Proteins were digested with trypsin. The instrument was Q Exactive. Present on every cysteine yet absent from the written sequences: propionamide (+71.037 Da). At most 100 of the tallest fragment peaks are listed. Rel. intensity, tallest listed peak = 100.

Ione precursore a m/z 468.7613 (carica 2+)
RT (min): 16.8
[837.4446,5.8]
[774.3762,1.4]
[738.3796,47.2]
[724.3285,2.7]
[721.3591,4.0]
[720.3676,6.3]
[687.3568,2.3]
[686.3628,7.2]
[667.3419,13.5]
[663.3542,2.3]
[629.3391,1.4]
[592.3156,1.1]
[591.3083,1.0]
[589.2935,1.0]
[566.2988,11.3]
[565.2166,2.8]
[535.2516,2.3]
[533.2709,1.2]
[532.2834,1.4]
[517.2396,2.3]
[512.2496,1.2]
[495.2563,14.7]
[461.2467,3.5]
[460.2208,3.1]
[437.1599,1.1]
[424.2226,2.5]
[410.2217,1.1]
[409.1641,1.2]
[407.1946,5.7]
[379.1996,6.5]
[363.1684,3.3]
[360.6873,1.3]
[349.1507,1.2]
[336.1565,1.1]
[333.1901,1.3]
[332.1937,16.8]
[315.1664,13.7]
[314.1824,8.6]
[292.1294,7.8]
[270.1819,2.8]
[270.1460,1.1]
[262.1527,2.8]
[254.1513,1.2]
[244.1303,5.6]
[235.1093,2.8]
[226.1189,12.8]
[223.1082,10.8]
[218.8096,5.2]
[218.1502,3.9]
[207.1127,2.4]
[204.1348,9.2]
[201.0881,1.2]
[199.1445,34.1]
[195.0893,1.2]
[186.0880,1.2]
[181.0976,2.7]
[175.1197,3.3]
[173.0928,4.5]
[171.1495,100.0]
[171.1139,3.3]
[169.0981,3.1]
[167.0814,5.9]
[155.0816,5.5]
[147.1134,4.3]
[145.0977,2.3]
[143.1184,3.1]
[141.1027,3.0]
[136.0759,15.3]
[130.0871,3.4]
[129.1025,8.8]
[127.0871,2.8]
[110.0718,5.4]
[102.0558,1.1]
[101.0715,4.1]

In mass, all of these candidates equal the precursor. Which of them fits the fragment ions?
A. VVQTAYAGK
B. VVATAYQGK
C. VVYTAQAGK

Option: B; peptide: VVATAYQGK. Matched fragment ions of the b and y series: 5 for A, 10 for B and 5 for C.

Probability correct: 99%
Fragment matches: 101.0715: imm Q | 129.1025: y1-H2O+ | 130.0871: y1-NH3+ | 136.0759: imm Y | 143.1184: internal-VA-CO | 145.0977: internal-AT-CO | 147.1134: y1+ | 155.0816: internal-AT-H2O | 171.1139: internal-VA | 171.1495: a2+ | 173.0928: internal-AT | 186.0880: internal-QG | 199.1445: b2+ | 204.1348: y2+ | 207.1127: internal-AY-CO | 226.1189: internal-ATA-H2O | 235.1093: internal-AY | 244.1303: internal-ATA | 270.1819: b3+ | 292.1294: internal-YQ | 314.1824: y3-H2O+ | 315.1664: y3-NH3+ | 332.1937: y3+ | 336.1565: internal-TAY | 349.1507: internal-YQG | 360.6873: y7-H2O++ | 363.1684: internal-AYQ | 407.1946: internal-ATAY | 410.2217: y8-H2O++ | 495.2563: y4+ | 566.2988: y5+ | 667.3419: y6+ | 720.3676: y7-H2O+ | 721.3591: y7-NH3+ | 738.3796: y7+ | 837.4446: y8+